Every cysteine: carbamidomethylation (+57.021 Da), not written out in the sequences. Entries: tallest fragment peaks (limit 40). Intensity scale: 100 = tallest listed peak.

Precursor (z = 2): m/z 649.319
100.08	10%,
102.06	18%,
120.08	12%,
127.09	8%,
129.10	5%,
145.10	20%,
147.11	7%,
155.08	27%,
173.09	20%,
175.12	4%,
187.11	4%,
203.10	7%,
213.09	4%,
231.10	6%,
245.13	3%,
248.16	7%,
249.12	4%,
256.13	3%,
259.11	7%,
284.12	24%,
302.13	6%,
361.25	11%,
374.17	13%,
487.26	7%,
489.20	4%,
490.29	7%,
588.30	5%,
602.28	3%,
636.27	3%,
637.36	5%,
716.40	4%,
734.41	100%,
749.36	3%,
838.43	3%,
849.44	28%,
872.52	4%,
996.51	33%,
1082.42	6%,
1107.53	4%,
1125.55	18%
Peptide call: ATEFDPFELTK, firm
Calculated monoisotopic mass: 1296.6238 Da; Share of listed intensity explained: 84%; Backbone bonds with an ion: 9 of 10; Protein match: NADH-quinone oxidoreductase subunit C/D (nuoC, A0A427KSL8); Location: 177-187; Protein's organism: Enterobacter cloacae; Order taken from the database: A1-T2
Fragment annotation: y1+ at 147.11, y2+ at 248.16, y3+ at 361.25, y4+ at 490.29, y5+ at 637.36, y6+ at 734.41, y7+ at 849.44, y8+ at 996.51, y9+ at 1125.55, b2+ at 173.09, b3+ at 302.13, y1-H2O+ at 129.10, y6-H2O+ at 716.40, y9-H2O+ at 1107.53, b2-H2O+ at 155.08, b3-H2O+ at 284.12, a2+ at 145.10, internal DP at 213.09, internal PF at 245.13, internal PFE at 374.17, internal PFEL at 487.26, internal EFDP at 489.20, internal PFELT at 588.30, immonium E at 102.06, immonium F at 120.08

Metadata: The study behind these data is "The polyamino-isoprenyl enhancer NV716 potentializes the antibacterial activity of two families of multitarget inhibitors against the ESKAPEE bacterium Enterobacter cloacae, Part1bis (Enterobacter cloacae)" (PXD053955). Sample origin: Enterobacter cloacae. Experimental condition: strain: ATCC 23355; material: cell lysate; extract: streptavidin enrichment of click-labelled proteins. The peptides come from proteins digested with trypsin. The mass spectrometer used for acquisition was Q Exactive Plus. Processing: isotope clusters collapsed and converted to charge 1; other peaks left as measured.